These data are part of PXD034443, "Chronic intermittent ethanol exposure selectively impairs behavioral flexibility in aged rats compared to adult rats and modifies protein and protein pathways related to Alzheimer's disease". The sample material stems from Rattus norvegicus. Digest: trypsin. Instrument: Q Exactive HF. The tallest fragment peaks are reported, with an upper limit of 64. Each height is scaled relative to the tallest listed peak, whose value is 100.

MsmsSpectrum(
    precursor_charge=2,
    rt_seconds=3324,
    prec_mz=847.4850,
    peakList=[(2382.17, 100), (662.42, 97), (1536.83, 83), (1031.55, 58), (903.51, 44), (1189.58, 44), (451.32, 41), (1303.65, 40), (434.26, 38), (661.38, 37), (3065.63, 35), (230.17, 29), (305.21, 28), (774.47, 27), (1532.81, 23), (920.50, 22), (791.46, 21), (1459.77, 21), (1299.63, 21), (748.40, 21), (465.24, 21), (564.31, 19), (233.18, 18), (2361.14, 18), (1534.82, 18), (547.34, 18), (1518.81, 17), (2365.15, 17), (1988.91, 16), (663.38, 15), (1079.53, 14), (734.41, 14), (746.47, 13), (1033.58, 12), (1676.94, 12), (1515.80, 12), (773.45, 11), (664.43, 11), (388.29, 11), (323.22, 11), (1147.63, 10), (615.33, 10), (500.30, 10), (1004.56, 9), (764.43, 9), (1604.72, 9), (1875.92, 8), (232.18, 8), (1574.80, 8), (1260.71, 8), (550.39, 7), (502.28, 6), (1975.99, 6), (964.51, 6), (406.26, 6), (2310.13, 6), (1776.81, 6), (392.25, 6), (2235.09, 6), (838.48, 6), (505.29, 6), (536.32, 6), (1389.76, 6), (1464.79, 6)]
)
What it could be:
1) [TMTpro]-ELNIEEPNK[TMTpro] - 99%
Mods: a TMTpro tag on the N-terminus and a TMTpro tag on K9
Chemical formula: C62[13C]14H126N14[15N]4O24
Monoisotopic mass: 1692.9543 Da
Precursor error: +0.6 ppm
Share of listed intensity explained: 34%
Cleavages seen: 7 of 8
Protein match: Microtubule-associated protein (Map4, A0A8I5ZRQ1)
Location: 91-99
Species: Rattus norvegicus
Precursor neutral mass: 1692.955 Da
Ions assigned: 305.21 tag ion; 406.26 a1; 434.26 b1; 451.32 y1; 547.34 b2; 661.38 b3; 662.42 y3; 746.47 a4; 773.45 y4-18; 774.47 b4; 791.46 y4; 838.48 precursor-18(2+); 903.51 b5; 920.50 y5; 1033.58 y6; 1147.63 y7; 1260.71 y8